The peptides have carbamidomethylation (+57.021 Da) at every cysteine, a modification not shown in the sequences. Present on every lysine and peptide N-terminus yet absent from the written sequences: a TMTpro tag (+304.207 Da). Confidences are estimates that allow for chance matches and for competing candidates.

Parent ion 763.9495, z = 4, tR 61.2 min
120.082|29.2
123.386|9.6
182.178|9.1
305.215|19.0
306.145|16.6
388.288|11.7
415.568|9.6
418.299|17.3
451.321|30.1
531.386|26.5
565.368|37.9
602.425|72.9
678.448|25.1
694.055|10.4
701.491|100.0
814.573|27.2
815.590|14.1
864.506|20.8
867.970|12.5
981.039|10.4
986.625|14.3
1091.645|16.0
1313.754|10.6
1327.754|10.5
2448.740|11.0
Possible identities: {"LIAVIGDEDTVTGFLLGGIGELNK": 0.90}
Elemental formula: C126[13C]14H232N28[15N]4O42 | Theoretical neutral mass: 3051.7353 Da | Mass error: +11.0 ppm | Observed mass: 3051.769 Da | Order not shown by the fragments: G6-D7, E8-L16, G17-I19, G20-E21
Interpreted peaks:
m/z 120.082: F immonium
m/z 305.215: tag ion
m/z 306.145: int. TGF
m/z 418.299: b1
m/z 451.321: y1
m/z 531.386: b2
m/z 565.368: y2
m/z 602.425: b3
m/z 678.448: y3
m/z 701.491: b4
m/z 814.573: b5
m/z 864.506: y5
m/z 986.625: b7
m/z 1091.645: y8

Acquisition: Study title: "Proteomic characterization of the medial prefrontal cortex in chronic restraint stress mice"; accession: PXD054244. The sample was sourced from Mus musculus. Sample conditions: material: medial prefrontal cortex. The digestion used trypsin. Instrument = Orbitrap Fusion Lumos.